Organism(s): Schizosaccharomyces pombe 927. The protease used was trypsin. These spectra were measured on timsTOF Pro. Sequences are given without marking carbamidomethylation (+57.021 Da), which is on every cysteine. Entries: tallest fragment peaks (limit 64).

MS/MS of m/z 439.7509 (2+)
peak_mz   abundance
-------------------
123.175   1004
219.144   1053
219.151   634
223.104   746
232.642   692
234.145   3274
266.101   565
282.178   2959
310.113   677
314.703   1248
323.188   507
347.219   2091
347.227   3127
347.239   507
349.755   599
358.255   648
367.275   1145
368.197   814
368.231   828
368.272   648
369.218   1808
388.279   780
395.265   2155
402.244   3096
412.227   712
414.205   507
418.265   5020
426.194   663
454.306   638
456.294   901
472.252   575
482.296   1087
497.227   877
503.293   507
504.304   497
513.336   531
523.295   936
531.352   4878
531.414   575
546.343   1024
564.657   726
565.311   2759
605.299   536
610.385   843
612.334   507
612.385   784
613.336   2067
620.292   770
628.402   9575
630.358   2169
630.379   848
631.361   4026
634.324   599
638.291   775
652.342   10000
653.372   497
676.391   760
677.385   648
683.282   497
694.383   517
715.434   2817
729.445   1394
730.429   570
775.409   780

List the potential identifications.
1. YSPLALSK (0.99)

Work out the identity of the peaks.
[(628.402, "y(6)"), (418.265, "y(4)"), (531.352, "y(5)"), (234.145, "y(2)"), (347.227, "y(3)"), (282.178, "int(PLA)"), (715.434, "y(7)"), (395.265, "int(PLAL)"), (314.703, "y(6)^2+"), (482.296, "int(PLALS)"), (610.385, "y(6)-18"), (513.336, "y(5)-18")]

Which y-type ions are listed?
y2, y3, y4, y5, y6 and y7.

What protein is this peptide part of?
Pseudouridine-metabolizing bifunctional protein C1861.05 (SPBC1861.05, Q9USY1), residues 38 to 45.